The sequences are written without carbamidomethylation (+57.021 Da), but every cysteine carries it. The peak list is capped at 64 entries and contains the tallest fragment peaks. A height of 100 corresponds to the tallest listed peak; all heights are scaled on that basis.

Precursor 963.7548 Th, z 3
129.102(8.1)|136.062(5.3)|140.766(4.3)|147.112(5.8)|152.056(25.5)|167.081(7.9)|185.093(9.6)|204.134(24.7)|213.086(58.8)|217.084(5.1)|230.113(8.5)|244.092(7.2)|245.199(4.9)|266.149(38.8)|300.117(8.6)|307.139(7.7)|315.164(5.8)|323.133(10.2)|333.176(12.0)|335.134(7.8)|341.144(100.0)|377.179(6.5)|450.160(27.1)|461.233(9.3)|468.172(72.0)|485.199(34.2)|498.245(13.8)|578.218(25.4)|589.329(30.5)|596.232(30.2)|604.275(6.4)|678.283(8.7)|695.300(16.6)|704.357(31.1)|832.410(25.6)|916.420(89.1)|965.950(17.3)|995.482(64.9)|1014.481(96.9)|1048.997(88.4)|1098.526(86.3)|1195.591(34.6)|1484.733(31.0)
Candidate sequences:
* [Gln->pyro-Glu]-QGSPDQVS[Phospho]PVSEMTSTSLYQDKQEGK - secure, 99%
Mods: cyclisation to pyroglutamate on the N-terminus and phosphorylation on S8; Molecular formula: C117H186N31O50PS; Calculated mass: 2888.2423 Da; Intensity explained: 86%; Protein match: Microtubule-associated protein 1B (MAP1B, P46821); Protein's organism: Homo sapiens; Measured neutral mass: 2888.243 Da
Peak identities: int PDQ = 341.14, y18^2+ = 1014.48, y16^2+ = 916.42, y19-H3PO4^2+ = 1049.00, y20-H3PO4^2+ = 1098.53, b5 = 468.17, y8 = 995.48, int PD = 213.09, y10 = 1195.59, y6 = 704.36, y13 = 1484.73, y5 = 589.33, b6 = 596.23, b5-H2O = 450.16, y7 = 832.41, b6-H2O = 578.22, y2 = 204.13, y17^2+ = 965.95, b7 = 695.30, y8^2+ = 498.25, y3 = 333.18, int SP = 185.09, y4 = 461.23, int SPD = 300.12, y1-H2O = 129.10, int SP-H2O = 167.08, b4-H2O = 335.13, int DQ = 244.09, y3-H2O = 315.16, y1 = 147.11

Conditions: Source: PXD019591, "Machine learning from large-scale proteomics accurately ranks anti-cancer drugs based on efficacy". Source organism: Homo sapiens. Experimental condition: material: cancer cell line. Cleaved with trypsin. Mass spectrometer used: Q Exactive Plus.